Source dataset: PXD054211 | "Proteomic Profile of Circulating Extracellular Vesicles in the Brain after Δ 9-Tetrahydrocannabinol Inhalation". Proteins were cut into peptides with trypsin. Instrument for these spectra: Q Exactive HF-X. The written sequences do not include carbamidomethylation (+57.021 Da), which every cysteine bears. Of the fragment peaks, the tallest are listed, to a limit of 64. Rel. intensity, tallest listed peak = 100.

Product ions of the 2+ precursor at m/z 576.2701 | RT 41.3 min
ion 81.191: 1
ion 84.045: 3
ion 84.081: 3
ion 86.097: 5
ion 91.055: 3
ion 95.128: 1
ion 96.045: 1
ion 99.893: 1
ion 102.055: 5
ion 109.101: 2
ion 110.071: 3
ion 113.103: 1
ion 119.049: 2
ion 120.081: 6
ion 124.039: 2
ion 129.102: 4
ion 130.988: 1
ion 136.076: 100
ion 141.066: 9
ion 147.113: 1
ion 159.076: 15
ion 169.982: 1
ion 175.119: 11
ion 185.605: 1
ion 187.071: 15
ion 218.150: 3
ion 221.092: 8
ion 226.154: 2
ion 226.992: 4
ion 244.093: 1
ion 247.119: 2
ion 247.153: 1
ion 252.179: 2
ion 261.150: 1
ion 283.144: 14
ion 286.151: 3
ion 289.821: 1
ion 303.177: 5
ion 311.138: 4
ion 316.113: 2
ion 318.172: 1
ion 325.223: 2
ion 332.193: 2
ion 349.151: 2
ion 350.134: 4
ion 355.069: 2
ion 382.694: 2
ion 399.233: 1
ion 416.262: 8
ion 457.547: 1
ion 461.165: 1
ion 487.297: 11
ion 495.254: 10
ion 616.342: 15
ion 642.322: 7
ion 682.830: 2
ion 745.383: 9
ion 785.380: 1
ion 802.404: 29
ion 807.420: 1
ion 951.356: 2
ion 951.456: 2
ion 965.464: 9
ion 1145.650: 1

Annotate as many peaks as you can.
84.045 = imm. E-H2O, 86.097 = imm. L/I, 102.055 = imm. E, 136.076 = imm. Y, 159.076 = a(2), 175.119 = y(1), 187.071 = b(2), 221.092 = internal YG, 286.151 = y(2)-NH3, 303.177 = y(2), 316.113 = internal GEE, 350.134 = b(3), 399.233 = y(3)-NH3, 416.262 = y(3), 487.297 = y(4), 616.342 = y(5), 745.383 = y(6), 785.380 = y(7)-NH3, 802.404 = y(7), 965.464 = y(8)

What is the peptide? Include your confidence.
GEYGEEALQR, 99%

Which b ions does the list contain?
b2 and b3.

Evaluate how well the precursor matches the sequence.
We calculate m/z 576.2700, so the error is +0.2 ppm.